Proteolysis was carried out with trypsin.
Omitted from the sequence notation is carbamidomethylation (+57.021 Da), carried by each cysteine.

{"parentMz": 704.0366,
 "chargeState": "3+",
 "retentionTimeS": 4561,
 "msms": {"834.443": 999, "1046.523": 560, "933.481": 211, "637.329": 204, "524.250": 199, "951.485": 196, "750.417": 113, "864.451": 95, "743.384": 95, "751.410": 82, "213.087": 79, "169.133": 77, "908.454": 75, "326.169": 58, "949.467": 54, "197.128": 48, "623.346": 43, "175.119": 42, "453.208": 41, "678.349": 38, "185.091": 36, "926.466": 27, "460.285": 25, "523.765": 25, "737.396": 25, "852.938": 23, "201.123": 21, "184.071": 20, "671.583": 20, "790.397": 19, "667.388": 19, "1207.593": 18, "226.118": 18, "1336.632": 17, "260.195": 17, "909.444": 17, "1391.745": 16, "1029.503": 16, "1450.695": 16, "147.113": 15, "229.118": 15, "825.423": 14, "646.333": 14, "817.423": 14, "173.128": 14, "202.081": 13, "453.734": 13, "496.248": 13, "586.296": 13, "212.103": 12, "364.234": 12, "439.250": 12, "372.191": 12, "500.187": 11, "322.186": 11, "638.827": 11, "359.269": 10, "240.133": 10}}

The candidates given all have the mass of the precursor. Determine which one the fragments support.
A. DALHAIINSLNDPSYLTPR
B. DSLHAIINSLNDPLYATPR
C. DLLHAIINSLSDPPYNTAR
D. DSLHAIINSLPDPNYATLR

The answer is D, DSLHAIINSLPDPNYATLR. The number of matched b and y ions is 1 for A, 10 for B, 4 for C and 15 for D.

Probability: 0.99
Annotated peaks:
mz,ion
834.44,y7
1046.52,y9
933.48,b9-H2O
637.33,b6
524.25,b5
951.49,b9
750.42,b7
864.45,b8
213.09,internal PD
326.17,internal LPD
949.47,y8
623.35,y5
175.12,y1
453.21,b4
678.35,b13-H2O²⁺
185.09,internal PD-CO
460.29,y4
523.77,y9²⁺
737.40,y6
201.12,internal SL
184.07,internal NS-H2O
1029.50,y9-NH3
817.42,y7-NH3
173.13,internal SL-CO
202.08,internal NS
496.25,a5
212.10,internal PN
322.19,internal LHA
638.83,b12²⁺